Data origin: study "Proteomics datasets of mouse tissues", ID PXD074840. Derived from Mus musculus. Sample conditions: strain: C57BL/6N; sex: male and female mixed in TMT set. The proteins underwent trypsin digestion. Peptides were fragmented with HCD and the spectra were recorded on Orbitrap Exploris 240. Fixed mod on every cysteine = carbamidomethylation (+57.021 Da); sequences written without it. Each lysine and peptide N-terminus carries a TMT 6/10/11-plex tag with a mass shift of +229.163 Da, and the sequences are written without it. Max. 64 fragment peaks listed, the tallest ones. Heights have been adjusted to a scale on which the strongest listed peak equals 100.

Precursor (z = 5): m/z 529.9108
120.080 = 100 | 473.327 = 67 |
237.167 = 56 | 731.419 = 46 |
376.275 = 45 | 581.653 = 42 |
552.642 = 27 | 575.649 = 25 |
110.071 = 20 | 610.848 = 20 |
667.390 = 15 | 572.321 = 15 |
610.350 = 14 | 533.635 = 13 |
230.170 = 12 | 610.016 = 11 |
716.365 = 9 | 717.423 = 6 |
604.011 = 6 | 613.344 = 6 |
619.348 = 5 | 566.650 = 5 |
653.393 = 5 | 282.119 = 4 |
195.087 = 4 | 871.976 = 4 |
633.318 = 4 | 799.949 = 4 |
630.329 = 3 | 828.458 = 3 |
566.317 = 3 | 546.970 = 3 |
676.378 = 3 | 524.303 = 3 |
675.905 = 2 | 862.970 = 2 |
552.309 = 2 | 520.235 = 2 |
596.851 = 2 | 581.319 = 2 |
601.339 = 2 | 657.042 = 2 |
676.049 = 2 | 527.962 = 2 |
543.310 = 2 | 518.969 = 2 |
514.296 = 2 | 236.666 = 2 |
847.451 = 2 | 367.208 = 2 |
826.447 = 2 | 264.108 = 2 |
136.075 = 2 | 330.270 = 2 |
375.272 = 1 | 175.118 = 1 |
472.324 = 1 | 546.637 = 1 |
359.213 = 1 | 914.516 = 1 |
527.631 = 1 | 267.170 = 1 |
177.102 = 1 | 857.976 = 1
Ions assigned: 376.275 y1 +K | 473.327 y2 +P | 237.167 y2^2 | 359.213 b1 +E | 601.339 b3 +LE | 716.365 b4 +D | 610.848 b6^2 +FK | 667.390 b7^2 +L | 731.419 b8^2 +Q | 799.949 b9^2 +H | 533.635 b9^3 | 828.458 b10^2 +G | 552.642 b10^3 | 871.976 b11^2 +S | 581.653 b11^3 | 619.348 b12^3 +I | 657.042 b13^3 +L | 676.049 b14^3 +G | 862.970 b11-H2O^2 | 195.087 int HG | 264.108 int HGS-H2O | 282.119 int HGS | 110.071 immonium H | 120.080 immonium F | 230.170 whole tag | 676.378 b14^3 M+1
Candidate: ELEDFKLQHGSILGFPK
Estimated confidence: 99%
Mods: only the fixed ones
Calculated mass: 2644.5197 Da
Organism: Mus musculus
Residues whose order the peaks leave open: L2-E3, F5-K6